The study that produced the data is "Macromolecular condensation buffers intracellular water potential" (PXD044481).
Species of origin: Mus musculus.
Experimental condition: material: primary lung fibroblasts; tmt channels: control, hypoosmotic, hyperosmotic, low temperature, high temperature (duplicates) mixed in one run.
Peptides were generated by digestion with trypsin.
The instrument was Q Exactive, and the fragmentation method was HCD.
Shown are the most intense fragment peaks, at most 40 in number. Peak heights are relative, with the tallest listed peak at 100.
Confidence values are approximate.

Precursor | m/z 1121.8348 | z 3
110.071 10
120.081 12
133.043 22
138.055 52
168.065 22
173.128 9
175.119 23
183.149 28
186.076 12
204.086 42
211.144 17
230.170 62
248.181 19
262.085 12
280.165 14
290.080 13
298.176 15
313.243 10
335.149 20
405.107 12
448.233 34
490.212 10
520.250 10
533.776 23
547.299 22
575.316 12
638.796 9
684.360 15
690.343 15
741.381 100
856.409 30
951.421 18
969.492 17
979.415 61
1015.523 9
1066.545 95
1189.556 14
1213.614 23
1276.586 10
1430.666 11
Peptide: C(cam)EDC(cam)GK(tmt)PLSIEADDNGC(cam)FPLDGHVLC(cam)R (near certain, 99%)
Modified residues: carbamidomethylation on C1, carbamidomethylation on C4, a TMT 6/10/11-plex tag on K6, carbamidomethylation on C17 and carbamidomethylation on C26; Calculated mass: 3362.4991 Da; Mass error: -4.9 ppm; Protein: Zyxin (Zyx, Q62523); Location: 529-555; Species: Mus musculus
Peak annotations: 175.119 [y1], 335.149 [y2], 448.233 [y3], 547.299 [y4], 684.360 [y5], 741.381 [y6], 856.409 [y7], 969.492 [y8], 1066.545 [y9], 533.776 [y9++], 1213.614 [y10], 1430.666 [y12], 290.080 [b2], 405.107 [b3], 979.415 [b6], 490.212 [b6++], 1189.556 [b8], 1276.586 [b9], 638.796 [b9++], 133.043 [a1], 262.085 [a2], 951.421 [a6], 183.149 [int(PL-CO)], 211.144 [int(PL)], 280.165 [int(PLS-H2O)], 298.176 [int(PLS)], 520.250 [int(PLDGH)], 575.316 [int(C(cam)GK(tmt))], 690.343 [int(DC(cam)GK(tmt))], 110.071 [immonium H], 120.081 [immonium F], 230.170 [cleaved tag]